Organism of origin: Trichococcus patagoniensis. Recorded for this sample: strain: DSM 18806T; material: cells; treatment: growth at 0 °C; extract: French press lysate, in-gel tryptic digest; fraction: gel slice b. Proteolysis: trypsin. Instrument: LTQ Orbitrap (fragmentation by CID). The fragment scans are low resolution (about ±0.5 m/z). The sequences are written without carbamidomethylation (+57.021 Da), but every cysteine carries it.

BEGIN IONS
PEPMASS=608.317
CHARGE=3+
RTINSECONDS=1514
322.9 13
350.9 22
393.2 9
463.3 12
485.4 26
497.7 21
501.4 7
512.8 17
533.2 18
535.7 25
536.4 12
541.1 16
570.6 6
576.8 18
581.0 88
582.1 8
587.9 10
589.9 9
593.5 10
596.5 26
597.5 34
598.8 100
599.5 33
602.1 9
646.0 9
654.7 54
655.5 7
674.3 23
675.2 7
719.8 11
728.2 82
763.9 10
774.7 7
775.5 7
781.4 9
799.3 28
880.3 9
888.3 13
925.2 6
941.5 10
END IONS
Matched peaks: 593.5 y5; 925.2 y8 +GM[Oxidation]K; 463.3 y8²⁺; 512.8 y9²⁺ +V; 597.5 y11²⁺ +GI; 654.7 y12²⁺ +N; 728.2 y13²⁺ +F; 763.9 y14²⁺ +A; 781.4 b8-H2O; 799.3 b8 or y15²⁺
Rank 1: QPAAFNGIVGM[Oxidation]KPTYGR (prob. 90%)
Molecular formula: C81H127N23O23S
Intensity explained: 31%
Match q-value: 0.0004
Source protein: Glutamyl-tRNA(Gln) amidotransferase subunit A (gatA, A0A2T5IMB0)
Species: Trichococcus patagoniensis